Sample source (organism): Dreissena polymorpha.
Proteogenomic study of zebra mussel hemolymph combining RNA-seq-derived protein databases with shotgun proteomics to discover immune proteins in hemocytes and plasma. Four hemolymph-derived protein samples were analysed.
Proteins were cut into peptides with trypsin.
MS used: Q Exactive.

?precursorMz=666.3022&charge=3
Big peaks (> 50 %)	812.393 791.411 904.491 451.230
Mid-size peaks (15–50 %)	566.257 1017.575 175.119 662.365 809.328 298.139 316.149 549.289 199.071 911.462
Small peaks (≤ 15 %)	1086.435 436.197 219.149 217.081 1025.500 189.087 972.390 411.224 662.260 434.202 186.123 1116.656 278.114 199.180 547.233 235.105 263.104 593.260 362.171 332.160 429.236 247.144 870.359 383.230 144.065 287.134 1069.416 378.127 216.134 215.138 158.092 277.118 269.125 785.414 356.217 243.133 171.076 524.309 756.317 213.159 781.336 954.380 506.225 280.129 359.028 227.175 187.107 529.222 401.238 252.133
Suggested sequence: DTSKDDFYNVFVDFER
Match confidence: 0.99
Calculated mass: 1995.8850 Da
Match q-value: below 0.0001
Peak assignments:
158.092 y1-17
175.119 y1
189.087 a2
199.071 b2-18
216.134 internal SK
217.081 b2
219.149 internal VF-28
235.105 internal DF-28
247.144 internal VF
263.104 internal DF
277.118 internal FE
278.114 internal YN
287.134 y2-17
362.171 internal FVD
378.127 internal DDF
434.202 y3-17
451.230 y3
506.225 internal KDDF
529.222 b5-18
547.233 b5
566.257 y4
593.260 b10^2
662.260 b6
781.336 a7
809.328 b7
812.393 y6
911.462 y7
954.380 b8-18
972.390 b8
1025.500 y8
1069.416 b9-17
1086.435 b9
Probably co-isolated: ESVLIEILC[+57.0215]TR/2 at m/z 666.86, with b3 316.149, b4 429.236, y3 436.197, y5 662.365, y6 791.411, y7 904.491, y8 1017.575